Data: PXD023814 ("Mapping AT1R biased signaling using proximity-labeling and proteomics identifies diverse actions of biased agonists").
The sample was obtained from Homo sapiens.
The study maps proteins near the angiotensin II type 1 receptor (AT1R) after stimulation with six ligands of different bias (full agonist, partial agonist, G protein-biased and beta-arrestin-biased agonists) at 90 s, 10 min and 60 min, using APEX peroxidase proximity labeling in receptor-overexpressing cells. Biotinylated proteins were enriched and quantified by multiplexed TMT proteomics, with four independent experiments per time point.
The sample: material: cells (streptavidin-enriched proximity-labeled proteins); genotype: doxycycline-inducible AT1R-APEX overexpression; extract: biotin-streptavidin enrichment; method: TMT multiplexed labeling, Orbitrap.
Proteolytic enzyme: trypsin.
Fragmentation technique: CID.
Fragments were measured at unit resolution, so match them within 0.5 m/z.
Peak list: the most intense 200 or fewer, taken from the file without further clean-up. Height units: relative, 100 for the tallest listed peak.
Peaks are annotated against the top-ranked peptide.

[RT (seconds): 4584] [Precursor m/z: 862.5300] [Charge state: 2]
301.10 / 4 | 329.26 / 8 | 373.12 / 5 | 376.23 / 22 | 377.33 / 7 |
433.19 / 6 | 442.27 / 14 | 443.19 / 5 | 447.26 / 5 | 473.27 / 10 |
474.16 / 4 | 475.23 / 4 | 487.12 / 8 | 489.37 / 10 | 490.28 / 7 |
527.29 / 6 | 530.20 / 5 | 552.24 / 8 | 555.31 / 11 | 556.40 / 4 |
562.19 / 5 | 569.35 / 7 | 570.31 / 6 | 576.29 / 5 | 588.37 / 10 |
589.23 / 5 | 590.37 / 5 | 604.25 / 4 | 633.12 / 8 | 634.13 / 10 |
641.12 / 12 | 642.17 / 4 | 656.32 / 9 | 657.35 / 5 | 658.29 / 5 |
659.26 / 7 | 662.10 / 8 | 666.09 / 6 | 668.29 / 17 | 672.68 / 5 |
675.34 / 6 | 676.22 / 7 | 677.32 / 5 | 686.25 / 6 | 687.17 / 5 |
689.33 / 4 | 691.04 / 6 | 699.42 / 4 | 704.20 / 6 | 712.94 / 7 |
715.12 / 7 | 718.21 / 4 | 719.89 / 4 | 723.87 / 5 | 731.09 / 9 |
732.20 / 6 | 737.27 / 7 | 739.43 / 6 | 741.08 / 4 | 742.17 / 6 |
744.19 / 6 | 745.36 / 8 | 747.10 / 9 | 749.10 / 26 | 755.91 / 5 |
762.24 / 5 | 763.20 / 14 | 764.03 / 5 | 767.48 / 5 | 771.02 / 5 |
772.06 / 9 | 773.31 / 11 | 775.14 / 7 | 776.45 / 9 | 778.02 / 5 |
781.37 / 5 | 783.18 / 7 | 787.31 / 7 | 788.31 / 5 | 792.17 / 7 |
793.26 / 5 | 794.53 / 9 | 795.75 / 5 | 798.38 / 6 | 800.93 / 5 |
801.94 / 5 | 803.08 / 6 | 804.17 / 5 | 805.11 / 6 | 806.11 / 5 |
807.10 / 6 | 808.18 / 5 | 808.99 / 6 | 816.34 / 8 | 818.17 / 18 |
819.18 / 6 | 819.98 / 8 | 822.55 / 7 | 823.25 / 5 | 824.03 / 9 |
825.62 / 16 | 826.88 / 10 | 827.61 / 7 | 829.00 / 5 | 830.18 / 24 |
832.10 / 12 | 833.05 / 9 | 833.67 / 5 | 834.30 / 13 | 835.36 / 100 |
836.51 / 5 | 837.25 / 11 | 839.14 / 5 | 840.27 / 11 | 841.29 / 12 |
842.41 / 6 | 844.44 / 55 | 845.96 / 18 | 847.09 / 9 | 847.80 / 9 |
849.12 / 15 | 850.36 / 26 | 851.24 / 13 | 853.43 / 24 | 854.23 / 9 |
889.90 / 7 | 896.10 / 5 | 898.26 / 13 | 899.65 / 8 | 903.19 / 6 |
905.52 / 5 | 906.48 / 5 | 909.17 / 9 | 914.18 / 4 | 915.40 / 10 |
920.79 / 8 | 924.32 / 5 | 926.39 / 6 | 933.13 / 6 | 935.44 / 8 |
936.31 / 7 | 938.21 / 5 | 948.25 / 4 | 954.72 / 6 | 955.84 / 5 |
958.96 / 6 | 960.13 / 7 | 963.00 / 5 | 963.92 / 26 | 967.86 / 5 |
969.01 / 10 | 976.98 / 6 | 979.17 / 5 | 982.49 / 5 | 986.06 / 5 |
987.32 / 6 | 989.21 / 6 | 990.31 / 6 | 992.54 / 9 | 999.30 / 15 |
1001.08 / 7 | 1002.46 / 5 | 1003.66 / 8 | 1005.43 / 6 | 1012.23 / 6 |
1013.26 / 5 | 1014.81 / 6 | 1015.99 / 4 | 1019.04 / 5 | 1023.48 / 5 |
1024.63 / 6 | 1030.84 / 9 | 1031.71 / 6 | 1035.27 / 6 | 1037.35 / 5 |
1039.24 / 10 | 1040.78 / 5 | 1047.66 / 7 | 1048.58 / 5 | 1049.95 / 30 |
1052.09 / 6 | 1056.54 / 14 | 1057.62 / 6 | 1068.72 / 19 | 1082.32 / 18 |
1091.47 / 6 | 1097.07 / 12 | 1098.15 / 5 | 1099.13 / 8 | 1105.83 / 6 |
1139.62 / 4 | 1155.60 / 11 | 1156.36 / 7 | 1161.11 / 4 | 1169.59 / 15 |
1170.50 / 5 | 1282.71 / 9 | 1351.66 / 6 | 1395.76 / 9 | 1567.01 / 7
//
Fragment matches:
329.26  b1
373.12  y3
442.27  b2
443.19  b2 13C
527.29  a3
552.24  y5-NH3
555.31  b3
556.40  b3 13C
569.35  y5
656.32  b4
657.35  b4 13C
668.29  y6
853.43  p-H2O²⁺
1056.54  b8
1057.62  b8 13C
1155.60  b9
1169.59  y11
1170.50  y11 13C
1282.71  y12
1395.76  y13
Peptide call: [+229.1629]-VLLTGLTEVPVPTR
How sure: 80%